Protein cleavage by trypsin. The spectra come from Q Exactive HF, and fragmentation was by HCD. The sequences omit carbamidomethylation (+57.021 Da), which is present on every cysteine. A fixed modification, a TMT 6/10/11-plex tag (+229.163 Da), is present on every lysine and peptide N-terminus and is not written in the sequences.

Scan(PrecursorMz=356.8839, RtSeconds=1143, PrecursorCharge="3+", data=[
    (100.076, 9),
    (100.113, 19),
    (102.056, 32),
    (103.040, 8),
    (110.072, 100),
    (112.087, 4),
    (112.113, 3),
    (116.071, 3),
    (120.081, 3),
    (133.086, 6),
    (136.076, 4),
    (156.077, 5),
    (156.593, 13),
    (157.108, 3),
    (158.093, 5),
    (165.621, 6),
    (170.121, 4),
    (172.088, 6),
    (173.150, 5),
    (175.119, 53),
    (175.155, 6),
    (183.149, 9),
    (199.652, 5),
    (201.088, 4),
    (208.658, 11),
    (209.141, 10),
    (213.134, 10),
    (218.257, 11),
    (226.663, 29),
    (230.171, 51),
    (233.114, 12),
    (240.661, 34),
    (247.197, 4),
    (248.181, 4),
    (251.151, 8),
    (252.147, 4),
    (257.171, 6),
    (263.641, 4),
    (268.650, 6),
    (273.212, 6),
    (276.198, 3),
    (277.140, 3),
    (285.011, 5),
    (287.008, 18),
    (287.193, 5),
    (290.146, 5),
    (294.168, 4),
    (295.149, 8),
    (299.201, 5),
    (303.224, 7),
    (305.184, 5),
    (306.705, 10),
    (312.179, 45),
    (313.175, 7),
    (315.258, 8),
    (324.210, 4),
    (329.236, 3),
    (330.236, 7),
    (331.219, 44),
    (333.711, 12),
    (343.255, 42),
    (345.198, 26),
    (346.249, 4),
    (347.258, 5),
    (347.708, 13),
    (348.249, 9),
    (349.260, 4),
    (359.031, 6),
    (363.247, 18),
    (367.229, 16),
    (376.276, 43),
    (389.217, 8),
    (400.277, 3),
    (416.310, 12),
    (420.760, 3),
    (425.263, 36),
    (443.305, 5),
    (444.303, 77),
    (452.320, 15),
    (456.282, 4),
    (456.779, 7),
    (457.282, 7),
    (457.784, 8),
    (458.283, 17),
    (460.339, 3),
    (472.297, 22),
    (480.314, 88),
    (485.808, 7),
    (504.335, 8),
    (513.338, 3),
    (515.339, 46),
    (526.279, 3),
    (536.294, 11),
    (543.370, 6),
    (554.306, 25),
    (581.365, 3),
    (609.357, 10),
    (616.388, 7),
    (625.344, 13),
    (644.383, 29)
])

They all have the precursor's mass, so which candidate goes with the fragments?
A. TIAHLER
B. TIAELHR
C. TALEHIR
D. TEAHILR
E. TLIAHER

TIAELHR, listed as B. Counting the matched b and y ions gives 7 for A, 12 for B, 7 for C, 2 for D and 5 for E.

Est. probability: 99%
Fragment matches: y1 = 175.119, y2 = 312.179, y2++ = 156.593, y3 = 425.263, y3++ = 213.134, y4 = 554.306, y5 = 625.344, y5++ = 313.175, b1 = 331.219, b2 = 444.303, b3 = 515.339, b4 = 644.383, y1-H2O = 157.108, y1-NH3 = 158.093, y2-H2O = 294.168, y2-NH3 = 295.149, y4-H2O = 536.294, y4-H2O++ = 268.650, a1 = 303.224, a2 = 416.310, a4 = 616.388, immonium E = 102.056, immonium H = 110.072, immonium R-NH3 = 112.087, intact tag = 230.171